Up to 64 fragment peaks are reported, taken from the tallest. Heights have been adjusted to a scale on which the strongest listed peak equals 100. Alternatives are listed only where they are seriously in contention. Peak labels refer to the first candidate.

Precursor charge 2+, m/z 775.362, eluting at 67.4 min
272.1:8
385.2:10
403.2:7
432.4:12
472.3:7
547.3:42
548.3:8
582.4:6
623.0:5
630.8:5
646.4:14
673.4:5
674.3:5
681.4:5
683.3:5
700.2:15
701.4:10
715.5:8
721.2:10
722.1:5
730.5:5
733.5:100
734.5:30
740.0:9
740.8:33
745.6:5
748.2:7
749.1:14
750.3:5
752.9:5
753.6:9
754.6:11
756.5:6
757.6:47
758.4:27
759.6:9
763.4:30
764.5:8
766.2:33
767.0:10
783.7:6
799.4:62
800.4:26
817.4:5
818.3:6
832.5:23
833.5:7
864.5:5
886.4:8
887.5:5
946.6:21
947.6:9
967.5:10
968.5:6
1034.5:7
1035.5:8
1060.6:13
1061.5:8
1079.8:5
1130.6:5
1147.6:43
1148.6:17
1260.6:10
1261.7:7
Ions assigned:
432.4 → y4
547.3 → y5
646.4 → y6
733.5 → y7
832.5 → y8
946.6 → y9
1060.6 → y10
1147.6 → y11
1260.6 → y12
630.8 → y12²⁺
403.2 → b3
817.4 → b7
715.5 → y7-H2O
1130.6 → y11-NH3
272.1 → b2-H2O
385.2 → b3-H2O
472.3 → b4-H2O
700.2 → b6-H2O
799.4 → b7-H2O
886.4 → b8-H2O
766.2 → p-H2O²⁺
548.3 → y5 isotope
734.5 → y7 isotope
833.5 → y8 isotope
947.6 → y9 isotope
1061.5 → y10 isotope
1148.6 → y11 isotope
1261.7 → y12 isotope
Best match: EC(cam)ISNNVSVN(deam)GLDK
Match probability: 98%
Mods: carbamidomethylation on C2 and deamidation on N10 | Theoretical neutral mass: 1548.7090 Da | Explained intensity: 59% | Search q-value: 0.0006 | Precursor neutral mass: 1548.709 Da | Order not shown by the fragments: E1-C2, G11-K14

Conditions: Derived from Magallana gigas. Protease used: trypsin. The experiment used CID for fragmentation. Fragment tolerance: 0.5 m/z.